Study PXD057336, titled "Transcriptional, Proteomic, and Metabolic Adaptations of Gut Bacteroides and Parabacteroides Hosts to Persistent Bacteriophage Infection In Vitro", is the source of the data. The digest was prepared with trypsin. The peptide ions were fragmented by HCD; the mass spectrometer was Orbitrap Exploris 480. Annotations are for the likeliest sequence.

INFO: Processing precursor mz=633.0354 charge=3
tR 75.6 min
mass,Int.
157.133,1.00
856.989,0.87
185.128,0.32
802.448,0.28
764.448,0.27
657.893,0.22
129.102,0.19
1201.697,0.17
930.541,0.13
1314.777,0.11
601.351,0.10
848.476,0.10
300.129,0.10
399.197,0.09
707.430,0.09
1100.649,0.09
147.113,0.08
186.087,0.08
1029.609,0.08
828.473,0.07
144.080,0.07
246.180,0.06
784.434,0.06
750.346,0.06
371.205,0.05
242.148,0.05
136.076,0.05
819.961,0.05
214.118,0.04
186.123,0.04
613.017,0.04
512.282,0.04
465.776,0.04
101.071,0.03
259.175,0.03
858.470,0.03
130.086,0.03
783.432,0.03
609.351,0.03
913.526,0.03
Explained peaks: 147.113 = y1 +K, 246.180 = y2 +V, 802.448 = y7, 930.541 = y8 +K, 465.776 = y8(2+), 1029.609 = y9 +V, 1100.649 = y10 +A, 1201.697 = y11 +T, 601.351 = y11(2+), 1314.777 = y12 +L, 657.893 = y12(2+), 707.430 = y13(2+) +V, 764.448 = y14(2+) +N, 828.473 = y15(2+) +Q, 856.989 = y16(2+) +G, 913.526 = y17(2+) +I, 185.128 = b2 +AI, 242.148 = b3 +G, 129.102 = y1-H2O, 130.086 = y1-NH3, 784.434 = y7-H2O, 819.961 = y15-NH3(2+), 848.476 = y16-NH3(2+), 157.133 = a2, 186.087 = int GQ, 186.123 = int NV-CO, 214.118 = int NV, 300.129 = int GQN, 399.197 = int GQNV, 101.071 = Imm-Q
Sequence: AIGQNVLTAVKPSQLMVK (uncertain); or ALGQNVLTAVKPSQLMVK (uncertain)
Neutral mass: 1896.084 Da